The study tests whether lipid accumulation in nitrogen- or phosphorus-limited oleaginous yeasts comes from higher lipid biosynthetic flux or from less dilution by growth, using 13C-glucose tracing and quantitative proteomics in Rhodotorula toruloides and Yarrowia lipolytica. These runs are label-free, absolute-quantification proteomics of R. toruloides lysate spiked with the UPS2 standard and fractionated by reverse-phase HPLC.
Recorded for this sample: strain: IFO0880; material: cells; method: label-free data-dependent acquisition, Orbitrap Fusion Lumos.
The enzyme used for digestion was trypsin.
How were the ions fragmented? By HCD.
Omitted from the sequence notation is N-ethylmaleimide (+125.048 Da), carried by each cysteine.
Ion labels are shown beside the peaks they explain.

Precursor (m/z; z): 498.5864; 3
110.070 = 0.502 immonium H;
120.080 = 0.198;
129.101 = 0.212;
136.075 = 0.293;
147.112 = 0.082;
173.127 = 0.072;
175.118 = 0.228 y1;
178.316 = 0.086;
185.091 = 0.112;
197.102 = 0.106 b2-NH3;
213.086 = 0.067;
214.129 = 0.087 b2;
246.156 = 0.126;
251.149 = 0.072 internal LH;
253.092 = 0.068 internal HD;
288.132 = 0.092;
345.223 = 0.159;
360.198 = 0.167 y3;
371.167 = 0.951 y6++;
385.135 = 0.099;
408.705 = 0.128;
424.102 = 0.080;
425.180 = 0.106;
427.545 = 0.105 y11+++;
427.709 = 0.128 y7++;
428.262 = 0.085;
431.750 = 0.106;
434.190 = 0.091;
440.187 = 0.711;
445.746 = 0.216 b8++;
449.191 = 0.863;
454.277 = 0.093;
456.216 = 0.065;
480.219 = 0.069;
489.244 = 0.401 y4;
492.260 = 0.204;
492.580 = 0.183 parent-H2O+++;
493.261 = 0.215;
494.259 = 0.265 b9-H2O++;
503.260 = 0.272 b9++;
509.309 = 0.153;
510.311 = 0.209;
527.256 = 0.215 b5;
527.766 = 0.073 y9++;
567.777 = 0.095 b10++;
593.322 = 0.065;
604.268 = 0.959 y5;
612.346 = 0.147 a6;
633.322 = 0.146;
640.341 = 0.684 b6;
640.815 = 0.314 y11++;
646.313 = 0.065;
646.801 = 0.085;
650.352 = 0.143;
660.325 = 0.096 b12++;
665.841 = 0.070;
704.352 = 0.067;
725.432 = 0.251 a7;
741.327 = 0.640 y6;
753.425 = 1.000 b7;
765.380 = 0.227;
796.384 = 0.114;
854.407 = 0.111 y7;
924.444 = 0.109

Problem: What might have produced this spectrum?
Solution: GRPESLLHDEGQR [0.99]